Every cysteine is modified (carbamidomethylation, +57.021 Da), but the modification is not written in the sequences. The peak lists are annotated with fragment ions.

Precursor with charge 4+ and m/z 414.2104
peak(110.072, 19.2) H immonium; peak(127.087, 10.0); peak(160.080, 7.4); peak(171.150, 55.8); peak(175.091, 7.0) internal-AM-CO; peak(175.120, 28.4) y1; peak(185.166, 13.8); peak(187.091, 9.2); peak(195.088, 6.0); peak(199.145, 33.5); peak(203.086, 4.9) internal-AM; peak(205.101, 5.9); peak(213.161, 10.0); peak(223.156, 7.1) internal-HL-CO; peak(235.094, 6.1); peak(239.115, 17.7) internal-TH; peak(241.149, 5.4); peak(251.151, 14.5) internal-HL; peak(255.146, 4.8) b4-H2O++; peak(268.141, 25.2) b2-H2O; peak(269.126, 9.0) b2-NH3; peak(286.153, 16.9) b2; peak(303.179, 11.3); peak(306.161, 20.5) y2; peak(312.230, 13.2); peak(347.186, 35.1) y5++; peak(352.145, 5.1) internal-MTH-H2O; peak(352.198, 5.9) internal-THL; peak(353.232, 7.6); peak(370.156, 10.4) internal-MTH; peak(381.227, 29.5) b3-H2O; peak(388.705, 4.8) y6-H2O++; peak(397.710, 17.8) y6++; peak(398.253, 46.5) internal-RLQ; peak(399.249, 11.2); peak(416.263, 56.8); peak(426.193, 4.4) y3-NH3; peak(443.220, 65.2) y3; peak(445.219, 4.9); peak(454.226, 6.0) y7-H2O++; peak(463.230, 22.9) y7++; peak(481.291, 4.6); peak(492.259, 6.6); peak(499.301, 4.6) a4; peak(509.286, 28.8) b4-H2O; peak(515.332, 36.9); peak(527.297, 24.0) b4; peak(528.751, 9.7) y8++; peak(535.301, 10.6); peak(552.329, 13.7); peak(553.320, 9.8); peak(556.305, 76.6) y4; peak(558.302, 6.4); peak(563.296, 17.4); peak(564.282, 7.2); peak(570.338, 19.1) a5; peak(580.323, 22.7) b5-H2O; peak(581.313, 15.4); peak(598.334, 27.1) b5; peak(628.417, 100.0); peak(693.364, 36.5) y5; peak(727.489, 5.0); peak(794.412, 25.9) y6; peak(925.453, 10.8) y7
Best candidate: ERLQAMMTHLHMR
Match confidence: 0.99
Mods: none
Calculated monoisotopic mass: 1652.8062 Da
Precursor mass error: +3.8 ppm
Matched intensity: 59%
Backbone bonds with an ion: 10 of 12
Protein's organism: Homo sapiens
Measured neutral mass: 1652.812 Da
Stretches of unproven order: E1-R2, L3-Q4

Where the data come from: This one is from Homo sapiens. Protease used: trypsin. The peptide ions were fragmented by HCD.